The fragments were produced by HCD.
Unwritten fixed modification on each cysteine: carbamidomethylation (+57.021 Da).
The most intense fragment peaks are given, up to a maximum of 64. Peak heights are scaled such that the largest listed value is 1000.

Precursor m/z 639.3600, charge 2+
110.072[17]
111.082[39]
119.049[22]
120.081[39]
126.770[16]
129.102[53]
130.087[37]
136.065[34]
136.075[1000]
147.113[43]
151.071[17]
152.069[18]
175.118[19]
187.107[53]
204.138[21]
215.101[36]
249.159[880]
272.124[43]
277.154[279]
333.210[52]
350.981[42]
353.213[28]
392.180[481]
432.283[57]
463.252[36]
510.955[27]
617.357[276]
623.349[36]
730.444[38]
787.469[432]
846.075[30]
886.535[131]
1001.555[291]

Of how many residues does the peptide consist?
The peptide is 12 residues long.

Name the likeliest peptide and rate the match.
YLDVGIGQVSVK
Probability: 90%

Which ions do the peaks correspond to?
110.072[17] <?>
111.082[39] <?>
119.049[22] <?>
120.081[39] <?>
126.770[16] <?>
129.102[53] <y1-H2O>
130.087[37] <y1-NH3>
136.065[34] <?>
136.075[1000] <immonium Y>
147.113[43] <y1>
151.071[17] <?>
152.069[18] <?>
175.118[19] <?>
187.107[53] <internal VS>
204.138[21] <?>
215.101[36] <internal DV>
249.159[880] <a2>
272.124[43] <internal DVG>
277.154[279] <b2>
333.210[52] <y3>
350.981[42] <?>
353.213[28] <?>
392.180[481] <b3>
432.283[57] <y4>
463.252[36] <?>
510.955[27] <?>
617.357[276] <y6>
623.349[36] <?>
730.444[38] <y7>
787.469[432] <y8>
846.075[30] <?>
886.535[131] <y9>
1001.555[291] <y10>

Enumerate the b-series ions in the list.
b2 and b3.

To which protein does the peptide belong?
Triacylglycerol hydrolase DDHD2 (DDHD2, O94830), residues 480 to 491.

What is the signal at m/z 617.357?
m/z 617.357 corresponds to y6, i.e. the last 6 residues (GQVSVK), charge 1+.